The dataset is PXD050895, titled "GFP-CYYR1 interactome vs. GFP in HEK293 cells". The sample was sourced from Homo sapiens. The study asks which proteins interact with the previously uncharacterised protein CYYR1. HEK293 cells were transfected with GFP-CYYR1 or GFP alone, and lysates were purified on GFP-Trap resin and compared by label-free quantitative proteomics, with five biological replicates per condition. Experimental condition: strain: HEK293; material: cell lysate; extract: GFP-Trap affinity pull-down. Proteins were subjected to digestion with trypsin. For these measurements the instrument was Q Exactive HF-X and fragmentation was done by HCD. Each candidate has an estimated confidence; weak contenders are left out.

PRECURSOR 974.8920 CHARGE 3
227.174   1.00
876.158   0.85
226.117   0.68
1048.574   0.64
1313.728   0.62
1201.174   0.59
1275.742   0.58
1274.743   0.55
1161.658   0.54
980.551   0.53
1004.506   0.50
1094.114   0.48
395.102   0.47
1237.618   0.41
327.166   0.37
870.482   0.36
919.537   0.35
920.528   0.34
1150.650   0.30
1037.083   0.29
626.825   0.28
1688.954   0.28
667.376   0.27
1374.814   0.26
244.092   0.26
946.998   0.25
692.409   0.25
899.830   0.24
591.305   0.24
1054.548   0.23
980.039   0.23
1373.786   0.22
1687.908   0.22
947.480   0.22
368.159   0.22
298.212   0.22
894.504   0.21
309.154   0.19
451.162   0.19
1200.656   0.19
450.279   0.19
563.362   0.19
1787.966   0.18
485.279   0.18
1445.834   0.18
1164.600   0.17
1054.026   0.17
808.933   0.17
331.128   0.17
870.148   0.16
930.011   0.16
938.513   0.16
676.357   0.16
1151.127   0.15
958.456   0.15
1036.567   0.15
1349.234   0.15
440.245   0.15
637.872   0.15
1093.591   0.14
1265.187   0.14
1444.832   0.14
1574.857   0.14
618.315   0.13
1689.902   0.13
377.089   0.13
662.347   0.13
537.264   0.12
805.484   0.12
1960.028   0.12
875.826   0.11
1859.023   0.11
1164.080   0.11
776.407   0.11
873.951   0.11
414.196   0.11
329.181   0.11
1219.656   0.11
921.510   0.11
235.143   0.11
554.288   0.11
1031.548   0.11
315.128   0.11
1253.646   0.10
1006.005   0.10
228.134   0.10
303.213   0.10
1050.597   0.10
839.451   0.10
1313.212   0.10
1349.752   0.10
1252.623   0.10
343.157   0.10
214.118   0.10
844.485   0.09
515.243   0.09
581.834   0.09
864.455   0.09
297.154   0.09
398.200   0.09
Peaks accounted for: y2 at 303.213, y3 at 450.279, y4 at 563.362, y5 at 692.409, y6 at 805.484, y7 at 919.537, y8 at 1048.574, y9 at 1161.658, y10 at 1274.743, y10++ at 637.872, y11 at 1373.786, y12 at 1444.832, y14 at 1687.908, y14++ at 844.485, y17++ at 980.039, y18++ at 1036.567, y19++ at 1093.591, y21++ at 1200.656, y23++ at 1313.212, b2 at 227.174, b3 at 298.212, b13 at 1349.752, y8-NH3 at 1031.548, y16-H2O++ at 920.528, int. APQ at 297.154, int. PQT-H2O at 309.154, int. NEA at 315.128, int. PQT at 327.166, int. TLN at 329.181, int. VNE at 343.157, int. APQT at 398.200, int. AVNE at 414.196, int. PQTL at 440.245, int. PQTLN at 554.288, int. PQTLNL at 667.376, y10 isotope at 1275.742, y12 isotope at 1445.834
Best match: LIAPQTLNLTAVNEAVLIENLEIFRK
Confidence: 0.99
Elemental formula: C133H224N34O39
Matched intensity: 39%
Cleavages seen: 19 of 25
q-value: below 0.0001
Protein match: Mismatch repair endonuclease PMS2 (PMS2, P54278)
Protein's organism: Homo sapiens
Precursor neutral mass: 2921.654 Da
Order not shown by the fragments: P4-Q5, T6-L7, T10-V12, R25-K26